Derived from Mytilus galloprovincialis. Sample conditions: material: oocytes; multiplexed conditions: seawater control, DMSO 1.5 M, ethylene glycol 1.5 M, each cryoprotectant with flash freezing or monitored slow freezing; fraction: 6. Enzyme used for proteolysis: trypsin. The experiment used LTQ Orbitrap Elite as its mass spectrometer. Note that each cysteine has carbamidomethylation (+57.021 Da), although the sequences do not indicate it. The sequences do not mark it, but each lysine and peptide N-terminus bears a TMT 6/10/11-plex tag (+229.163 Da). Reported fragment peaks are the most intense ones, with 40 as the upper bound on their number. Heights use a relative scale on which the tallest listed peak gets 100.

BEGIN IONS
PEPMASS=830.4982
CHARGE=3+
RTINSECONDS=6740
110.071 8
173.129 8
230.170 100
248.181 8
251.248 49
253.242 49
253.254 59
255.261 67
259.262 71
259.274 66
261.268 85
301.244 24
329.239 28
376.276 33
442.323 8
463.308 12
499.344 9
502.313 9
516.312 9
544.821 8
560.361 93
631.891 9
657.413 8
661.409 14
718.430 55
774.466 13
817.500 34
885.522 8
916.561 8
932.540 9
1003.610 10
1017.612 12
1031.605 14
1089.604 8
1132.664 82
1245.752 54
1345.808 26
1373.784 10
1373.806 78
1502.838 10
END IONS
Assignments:
376.276 y1
463.308 y2
560.361 y3
661.409 y4
718.430 y5
817.500 y6
916.561 y7
1017.612 y8
932.540 b4
516.312 b5^2+
1132.664 b6
1245.752 b7
1373.806 b8
1345.808 a8
230.170 tag ion
Candidates: {"EKESVTLQVTVVGTPSK": 0.99}
Modifications: only the fixed ones; Formula: C102[13C]12H196N23[15N]3O34; Calculated mass: 2488.4721 Da; Intensity explained: 49%; Protein's organism: Mytilus galloprovincialis
Likely interfering peptide: VIGASIDGNNIK (2+, m/z 830.00): b2 442.323, b3 499.344, b5 657.413, y5 774.466, b7 885.522, y8 1089.604